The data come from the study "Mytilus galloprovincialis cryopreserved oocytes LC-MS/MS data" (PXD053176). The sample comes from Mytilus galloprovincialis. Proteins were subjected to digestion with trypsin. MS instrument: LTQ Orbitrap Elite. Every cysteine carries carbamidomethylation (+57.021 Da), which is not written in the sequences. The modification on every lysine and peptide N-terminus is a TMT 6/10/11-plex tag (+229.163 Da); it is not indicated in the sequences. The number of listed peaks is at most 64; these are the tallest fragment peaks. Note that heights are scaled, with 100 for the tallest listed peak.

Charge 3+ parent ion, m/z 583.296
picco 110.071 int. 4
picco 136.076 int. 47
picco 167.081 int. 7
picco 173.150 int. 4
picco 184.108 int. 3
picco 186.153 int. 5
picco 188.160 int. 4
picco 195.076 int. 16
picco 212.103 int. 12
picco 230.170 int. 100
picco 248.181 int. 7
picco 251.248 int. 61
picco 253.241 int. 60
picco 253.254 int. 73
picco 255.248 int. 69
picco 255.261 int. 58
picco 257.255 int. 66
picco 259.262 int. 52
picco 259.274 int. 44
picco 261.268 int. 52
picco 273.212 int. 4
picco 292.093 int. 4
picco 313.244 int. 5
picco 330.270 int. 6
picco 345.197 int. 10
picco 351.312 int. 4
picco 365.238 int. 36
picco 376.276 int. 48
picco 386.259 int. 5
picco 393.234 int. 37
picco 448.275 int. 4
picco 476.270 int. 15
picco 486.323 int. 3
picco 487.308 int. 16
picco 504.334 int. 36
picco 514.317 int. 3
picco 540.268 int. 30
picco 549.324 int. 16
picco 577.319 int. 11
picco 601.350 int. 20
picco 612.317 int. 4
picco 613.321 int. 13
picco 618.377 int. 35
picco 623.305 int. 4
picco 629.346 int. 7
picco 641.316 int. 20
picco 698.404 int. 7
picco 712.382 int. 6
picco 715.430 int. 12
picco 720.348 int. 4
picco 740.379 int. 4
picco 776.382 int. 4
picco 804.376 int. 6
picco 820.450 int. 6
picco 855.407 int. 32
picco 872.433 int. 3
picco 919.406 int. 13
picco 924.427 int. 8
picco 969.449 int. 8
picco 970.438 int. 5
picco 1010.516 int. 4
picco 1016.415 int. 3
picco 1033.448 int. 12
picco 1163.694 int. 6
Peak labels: {"376.276": "y1 +K", "504.334": "y2 +Q", "618.377": "y3 +N", "715.430": "y4 +P", "393.234": "b1 +Y", "540.268": "b2 +M(ox)", "641.316": "b3 +T", "804.376": "b4 +Y", "919.406": "b5 +D", "1033.448": "b6 +N", "486.323": "y2-H2O", "487.308": "y2-NH3", "601.350": "y3-NH3", "698.404": "y4-NH3", "476.270": "b2-CH4SO", "577.319": "b3-CH4SO", "623.305": "b3-H2O", "740.379": "b4-CH4SO", "855.407": "b5-CH4SO", "969.449": "b6-CH4SO", "1016.415": "b6-NH3", "365.238": "a1", "613.321": "a3", "776.382": "a4", "136.076": "imm(Y)", "230.170": "intact tag"}
Peptide call: YM(ox)TYDNPNQK
Estimated confidence: almost certain
Modified residues: oxidation on M2; Chemical formula: C71[13C]8H120N16[15N]2O24S; Share of listed intensity explained: 45%; Source protein: Uncharacterized protein (MGAL_10B078182, A0A8B6EXX3); Order taken from the database: none